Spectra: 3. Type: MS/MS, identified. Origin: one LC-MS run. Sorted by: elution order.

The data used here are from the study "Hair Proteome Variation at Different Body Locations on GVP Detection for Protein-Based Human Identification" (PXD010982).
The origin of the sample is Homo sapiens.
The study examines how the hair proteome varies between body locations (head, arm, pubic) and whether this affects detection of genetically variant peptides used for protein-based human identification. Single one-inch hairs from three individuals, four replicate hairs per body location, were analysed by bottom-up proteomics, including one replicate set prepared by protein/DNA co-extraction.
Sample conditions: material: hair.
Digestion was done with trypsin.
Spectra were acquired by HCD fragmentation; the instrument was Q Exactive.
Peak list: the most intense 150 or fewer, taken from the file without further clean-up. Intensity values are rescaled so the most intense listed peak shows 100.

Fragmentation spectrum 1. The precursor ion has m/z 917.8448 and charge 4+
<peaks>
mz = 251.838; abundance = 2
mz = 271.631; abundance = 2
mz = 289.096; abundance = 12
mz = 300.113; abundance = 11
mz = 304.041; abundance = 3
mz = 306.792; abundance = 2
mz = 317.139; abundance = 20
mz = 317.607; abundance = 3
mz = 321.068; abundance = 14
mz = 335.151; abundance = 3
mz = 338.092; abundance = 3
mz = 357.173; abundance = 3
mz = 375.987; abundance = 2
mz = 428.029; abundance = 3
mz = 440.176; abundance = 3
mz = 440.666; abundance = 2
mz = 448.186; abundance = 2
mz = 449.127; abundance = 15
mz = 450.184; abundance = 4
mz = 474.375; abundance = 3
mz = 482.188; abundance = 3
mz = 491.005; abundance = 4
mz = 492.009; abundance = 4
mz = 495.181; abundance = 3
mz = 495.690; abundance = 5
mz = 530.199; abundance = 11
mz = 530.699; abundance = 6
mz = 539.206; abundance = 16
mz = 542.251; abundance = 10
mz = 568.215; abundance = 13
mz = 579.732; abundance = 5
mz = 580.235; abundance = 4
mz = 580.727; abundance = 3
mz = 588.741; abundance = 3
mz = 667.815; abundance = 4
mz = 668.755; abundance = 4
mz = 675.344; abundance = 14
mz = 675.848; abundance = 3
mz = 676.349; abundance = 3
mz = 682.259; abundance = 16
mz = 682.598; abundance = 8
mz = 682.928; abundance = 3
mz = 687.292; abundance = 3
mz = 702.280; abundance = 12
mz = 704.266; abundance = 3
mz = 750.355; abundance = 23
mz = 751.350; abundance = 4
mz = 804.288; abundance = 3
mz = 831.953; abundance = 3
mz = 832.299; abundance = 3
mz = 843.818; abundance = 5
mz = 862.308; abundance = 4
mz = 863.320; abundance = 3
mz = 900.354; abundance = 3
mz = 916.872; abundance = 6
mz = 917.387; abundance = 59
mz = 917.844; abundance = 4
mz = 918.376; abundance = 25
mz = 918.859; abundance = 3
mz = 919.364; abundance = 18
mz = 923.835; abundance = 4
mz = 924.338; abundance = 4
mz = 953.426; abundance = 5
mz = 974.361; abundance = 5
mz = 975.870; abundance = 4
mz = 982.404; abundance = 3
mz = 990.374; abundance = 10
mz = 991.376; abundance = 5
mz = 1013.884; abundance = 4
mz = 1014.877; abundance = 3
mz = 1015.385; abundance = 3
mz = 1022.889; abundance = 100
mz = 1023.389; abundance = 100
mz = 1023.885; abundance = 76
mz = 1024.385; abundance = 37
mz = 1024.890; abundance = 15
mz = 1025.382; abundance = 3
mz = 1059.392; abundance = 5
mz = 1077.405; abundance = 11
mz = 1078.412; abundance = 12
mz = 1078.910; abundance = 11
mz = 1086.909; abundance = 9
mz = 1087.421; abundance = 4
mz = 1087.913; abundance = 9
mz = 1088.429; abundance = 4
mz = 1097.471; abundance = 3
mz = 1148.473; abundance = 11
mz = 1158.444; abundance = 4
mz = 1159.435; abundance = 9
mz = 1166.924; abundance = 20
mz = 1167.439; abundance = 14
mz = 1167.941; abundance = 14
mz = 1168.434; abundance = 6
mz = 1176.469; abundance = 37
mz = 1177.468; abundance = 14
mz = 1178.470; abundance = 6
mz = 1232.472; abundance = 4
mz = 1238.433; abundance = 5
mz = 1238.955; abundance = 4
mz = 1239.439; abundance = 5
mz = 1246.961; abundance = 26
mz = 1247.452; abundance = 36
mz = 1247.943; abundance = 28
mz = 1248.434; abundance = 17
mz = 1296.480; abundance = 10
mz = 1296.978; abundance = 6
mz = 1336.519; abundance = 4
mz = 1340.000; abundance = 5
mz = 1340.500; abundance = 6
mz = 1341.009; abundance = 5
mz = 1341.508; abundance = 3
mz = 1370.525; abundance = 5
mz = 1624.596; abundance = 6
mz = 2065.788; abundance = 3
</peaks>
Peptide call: C(cam)RPQC(cam)C(cam)QSVC(cam)C(cam)QPTC(cam)C(cam)RPQC(cam)C(cam)QTTC(cam)C(cam)R (0.99)
Precursor mass error: +1.2 ppm
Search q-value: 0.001
Explained peaks: 271.631 is b4²⁺; 289.096 is int(QC(cam)); 300.113 is b2-NH3; 317.139 is b2; 321.068 is int(C(cam)C(cam)); 335.151 is y2; 449.127 is int(QC(cam)C(cam)); 495.181 is y3; 495.690 is b7²⁺; 530.199 is b8-H2O²⁺; 530.699 is b8-H2O²⁺ isotope; 539.206 is b8²⁺; 542.251 is b4; 579.732 is b9-H2O²⁺; 580.235 is b9-H2O²⁺ isotope; 588.741 is b9²⁺; 668.755 is b10²⁺; 682.259 is y15³⁺; 682.598 is y15³⁺ isotope; 682.928 is y15³⁺ 2nd isotope; 702.280 is b5; 804.288 is b12-NH3²⁺; 843.818 is y12²⁺; 862.308 is b6; 863.320 is b6 isotope; 917.844 is precursor⁴⁺; 923.835 is y13²⁺; 924.338 is y13²⁺ isotope; 974.361 is y14²⁺; 990.374 is b7; 991.376 is b7 isotope; 1013.884 is y15-H2O²⁺; 1022.889 is y15²⁺; 1023.389 is y15²⁺ isotope; 1023.885 is y15²⁺ 2nd isotope; 1024.385 is y15²⁺ 3rd isotope; 1059.392 is b8-H2O; 1077.405 is b8; 1078.412 is y16-NH3²⁺; 1078.910 is y16-NH3²⁺ isotope; 1086.909 is y16²⁺; 1148.473 is a9; 1158.444 is b9-H2O; 1159.435 is b9-NH3; 1166.924 is y17²⁺; 1176.469 is b9; 1177.468 is b9 isotope; 1178.470 is b9 2nd isotope; 1238.433 is y18-NH3²⁺; 1246.961 is y18²⁺; 1296.480 is y19²⁺; 1296.978 is y19²⁺ isotope; 1336.519 is b10; 1340.000 is y20²⁺; 1340.500 is y20²⁺ isotope; 1341.009 is y20²⁺ 2nd isotope; 1341.508 is y20²⁺ 3rd isotope; 1370.525 is y10; 1624.596 is b12

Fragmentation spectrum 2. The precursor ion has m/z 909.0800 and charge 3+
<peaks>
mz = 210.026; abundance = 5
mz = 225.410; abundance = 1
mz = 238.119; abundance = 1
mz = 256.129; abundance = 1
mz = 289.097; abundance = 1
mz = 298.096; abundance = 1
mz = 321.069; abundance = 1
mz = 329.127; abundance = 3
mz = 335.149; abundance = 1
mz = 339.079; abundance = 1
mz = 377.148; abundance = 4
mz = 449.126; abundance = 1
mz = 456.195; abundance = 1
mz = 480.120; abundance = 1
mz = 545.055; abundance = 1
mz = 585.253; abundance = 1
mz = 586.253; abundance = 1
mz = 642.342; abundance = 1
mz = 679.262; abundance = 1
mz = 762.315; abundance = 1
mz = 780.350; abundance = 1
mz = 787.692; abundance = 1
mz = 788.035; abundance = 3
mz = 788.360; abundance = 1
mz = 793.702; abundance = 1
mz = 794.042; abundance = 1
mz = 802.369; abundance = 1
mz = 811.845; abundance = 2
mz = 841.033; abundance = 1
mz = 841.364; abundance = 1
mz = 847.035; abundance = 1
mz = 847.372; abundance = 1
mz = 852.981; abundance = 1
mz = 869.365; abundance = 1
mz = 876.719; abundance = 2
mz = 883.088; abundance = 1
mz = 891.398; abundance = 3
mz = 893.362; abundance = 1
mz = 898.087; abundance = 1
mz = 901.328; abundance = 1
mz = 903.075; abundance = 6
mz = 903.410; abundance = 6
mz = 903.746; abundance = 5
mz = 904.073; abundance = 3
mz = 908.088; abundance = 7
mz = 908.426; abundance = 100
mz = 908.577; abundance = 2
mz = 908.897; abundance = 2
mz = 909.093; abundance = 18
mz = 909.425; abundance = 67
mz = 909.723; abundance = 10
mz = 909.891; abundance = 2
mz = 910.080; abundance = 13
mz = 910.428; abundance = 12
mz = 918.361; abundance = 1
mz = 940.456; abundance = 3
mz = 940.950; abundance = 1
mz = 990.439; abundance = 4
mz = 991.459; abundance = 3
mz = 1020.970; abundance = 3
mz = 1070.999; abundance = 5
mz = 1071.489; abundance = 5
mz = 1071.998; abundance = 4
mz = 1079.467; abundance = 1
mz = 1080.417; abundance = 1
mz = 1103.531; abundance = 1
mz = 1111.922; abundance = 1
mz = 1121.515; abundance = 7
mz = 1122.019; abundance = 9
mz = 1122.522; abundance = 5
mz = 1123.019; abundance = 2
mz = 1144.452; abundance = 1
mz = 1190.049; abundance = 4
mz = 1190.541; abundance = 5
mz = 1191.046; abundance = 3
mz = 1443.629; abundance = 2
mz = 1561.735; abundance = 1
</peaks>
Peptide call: VSC(cam)HTTC(cam)YRPTC(cam)VISTC(cam)PRPLC(cam) (0.90)
Precursor mass error: +4.4 ppm
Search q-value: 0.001
Explained peaks: 298.096 is int(C(cam)H); 329.127 is b3-H2O; 585.253 is b5; 642.342 is y5; 762.315 is b12²⁺; 793.702 is y19³⁺; 794.042 is y19³⁺ isotope; 802.369 is y6; 811.845 is b13²⁺; 903.075 is precursor-H2O³⁺; 903.410 is precursor-H2O³⁺ isotope; 903.746 is precursor-H2O³⁺ 2nd isotope; 904.073 is precursor-H2O³⁺ 3rd isotope; 940.456 is y15²⁺; 940.950 is y15²⁺ isotope; 990.439 is y8; 1070.999 is y17²⁺; 1103.531 is y9; 1121.515 is y18²⁺; 1122.019 is y18²⁺ isotope; 1122.522 is y18²⁺ 2nd isotope; 1123.019 is y18²⁺ 3rd isotope; 1190.049 is y19²⁺; 1190.541 is y19²⁺ isotope; 1191.046 is y19²⁺ 2nd isotope

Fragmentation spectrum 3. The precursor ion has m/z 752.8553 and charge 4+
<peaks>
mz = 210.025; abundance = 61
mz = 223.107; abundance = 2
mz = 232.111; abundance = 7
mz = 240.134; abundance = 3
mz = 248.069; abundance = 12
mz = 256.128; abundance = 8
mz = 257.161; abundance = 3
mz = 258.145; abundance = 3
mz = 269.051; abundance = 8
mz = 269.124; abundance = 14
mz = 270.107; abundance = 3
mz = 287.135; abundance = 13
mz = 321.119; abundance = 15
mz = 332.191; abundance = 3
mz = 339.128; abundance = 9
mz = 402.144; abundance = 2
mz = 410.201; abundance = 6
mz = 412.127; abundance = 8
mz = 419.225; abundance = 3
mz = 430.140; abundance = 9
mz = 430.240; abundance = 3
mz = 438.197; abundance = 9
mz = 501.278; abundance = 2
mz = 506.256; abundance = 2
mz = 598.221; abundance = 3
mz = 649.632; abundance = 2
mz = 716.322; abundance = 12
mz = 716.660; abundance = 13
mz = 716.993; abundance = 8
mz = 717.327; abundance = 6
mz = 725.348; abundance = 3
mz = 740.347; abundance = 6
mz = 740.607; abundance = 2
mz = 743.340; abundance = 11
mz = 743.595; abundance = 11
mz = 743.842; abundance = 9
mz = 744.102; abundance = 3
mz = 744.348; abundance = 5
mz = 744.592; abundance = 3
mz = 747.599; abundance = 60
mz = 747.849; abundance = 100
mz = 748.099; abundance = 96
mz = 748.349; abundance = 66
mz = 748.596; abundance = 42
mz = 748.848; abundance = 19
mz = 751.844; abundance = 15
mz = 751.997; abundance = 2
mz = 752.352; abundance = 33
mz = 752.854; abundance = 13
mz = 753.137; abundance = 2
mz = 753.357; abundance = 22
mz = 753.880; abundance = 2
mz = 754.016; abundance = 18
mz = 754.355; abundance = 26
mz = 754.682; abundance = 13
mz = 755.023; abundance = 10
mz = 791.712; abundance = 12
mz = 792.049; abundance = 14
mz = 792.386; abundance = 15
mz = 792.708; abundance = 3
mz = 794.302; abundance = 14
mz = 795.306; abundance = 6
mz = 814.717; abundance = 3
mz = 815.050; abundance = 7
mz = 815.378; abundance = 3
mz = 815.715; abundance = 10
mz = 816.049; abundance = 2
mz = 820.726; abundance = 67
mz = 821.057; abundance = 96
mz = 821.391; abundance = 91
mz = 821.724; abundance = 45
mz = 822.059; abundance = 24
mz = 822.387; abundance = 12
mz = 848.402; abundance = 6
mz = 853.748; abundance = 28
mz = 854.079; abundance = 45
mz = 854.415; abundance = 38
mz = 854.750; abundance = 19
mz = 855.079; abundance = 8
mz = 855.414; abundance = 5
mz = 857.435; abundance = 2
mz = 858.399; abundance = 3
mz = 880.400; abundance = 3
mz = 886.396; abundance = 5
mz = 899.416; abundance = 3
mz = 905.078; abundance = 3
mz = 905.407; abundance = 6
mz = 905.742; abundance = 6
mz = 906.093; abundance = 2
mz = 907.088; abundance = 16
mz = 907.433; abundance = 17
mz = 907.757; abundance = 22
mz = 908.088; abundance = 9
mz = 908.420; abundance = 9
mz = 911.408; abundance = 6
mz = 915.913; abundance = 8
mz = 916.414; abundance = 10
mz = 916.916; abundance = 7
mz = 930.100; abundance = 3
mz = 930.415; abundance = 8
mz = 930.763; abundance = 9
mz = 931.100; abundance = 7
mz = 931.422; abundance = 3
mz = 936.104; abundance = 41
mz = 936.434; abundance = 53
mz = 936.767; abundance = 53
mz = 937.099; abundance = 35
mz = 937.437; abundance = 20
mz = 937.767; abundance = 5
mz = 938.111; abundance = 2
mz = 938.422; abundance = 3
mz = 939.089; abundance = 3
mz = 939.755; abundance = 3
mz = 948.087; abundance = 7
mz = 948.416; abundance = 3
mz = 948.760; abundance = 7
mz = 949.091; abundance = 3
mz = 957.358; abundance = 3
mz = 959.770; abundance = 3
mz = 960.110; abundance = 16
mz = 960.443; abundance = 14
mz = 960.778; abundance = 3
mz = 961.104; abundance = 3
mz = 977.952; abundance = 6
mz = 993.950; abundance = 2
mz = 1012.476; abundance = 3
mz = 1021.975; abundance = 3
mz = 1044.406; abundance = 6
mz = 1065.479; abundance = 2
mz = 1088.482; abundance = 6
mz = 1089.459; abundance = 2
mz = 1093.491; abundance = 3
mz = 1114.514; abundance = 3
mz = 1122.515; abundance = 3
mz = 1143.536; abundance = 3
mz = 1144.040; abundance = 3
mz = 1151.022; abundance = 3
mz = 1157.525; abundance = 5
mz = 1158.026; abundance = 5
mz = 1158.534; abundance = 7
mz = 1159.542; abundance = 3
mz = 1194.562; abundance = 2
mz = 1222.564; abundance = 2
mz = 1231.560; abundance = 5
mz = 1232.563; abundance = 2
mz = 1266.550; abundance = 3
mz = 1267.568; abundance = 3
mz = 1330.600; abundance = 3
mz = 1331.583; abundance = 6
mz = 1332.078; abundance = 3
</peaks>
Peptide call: QASC(cam)VSLLC(cam)RPVC(cam)SRPAC(cam)YSFSSGQK via the M+3 peak (0.99)
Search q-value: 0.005
Explained peaks: 248.069 is int(SC(cam)); 257.161 is y2-H2O; 258.145 is y2-NH3; 269.124 is b3-H2O; 270.107 is b3-NH3; 287.135 is b3; 332.191 is y3; 419.225 is y4; 430.140 is b4-NH3; 506.256 is y5; 716.322 is y18³⁺; 716.660 is y18³⁺ isotope; 716.993 is y18³⁺ 2nd isotope; 717.327 is y18³⁺ 3rd isotope; 740.347 is y7; 747.599 is precursor-H2O⁴⁺; 747.849 is precursor-NH3⁴⁺; 748.099 is precursor-NH3⁴⁺ isotope; 748.349 is precursor-NH3⁴⁺ 2nd isotope; 748.596 is precursor-NH3⁴⁺ 3rd isotope; 791.712 is y20³⁺; 792.049 is y20³⁺ isotope; 792.386 is y20³⁺ 2nd isotope; 820.726 is y21³⁺; 821.057 is y21³⁺ isotope; 821.391 is y21³⁺ 2nd isotope; 821.724 is y21³⁺ 3rd isotope; 853.748 is y22³⁺; 854.079 is y22³⁺ isotope; 854.415 is y22³⁺ 2nd isotope; 854.750 is y22³⁺ 3rd isotope; 858.399 is y15-H2O²⁺; 886.396 is y8-NH3; 907.088 is y23³⁺; 915.913 is y16²⁺; 916.414 is y16²⁺ isotope; 916.916 is y16²⁺ 2nd isotope; 936.104 is y24³⁺; 936.434 is y24³⁺ isotope; 936.767 is y24³⁺ 2nd isotope; 937.099 is y24³⁺ 3rd isotope; 959.770 is y25³⁺; 960.110 is y25³⁺ isotope; 960.443 is y25³⁺ 2nd isotope; 960.778 is y25³⁺ 3rd isotope; 993.950 is y17²⁺; 1065.479 is y18-NH3²⁺; 1231.560 is y11; 1232.563 is y11 isotope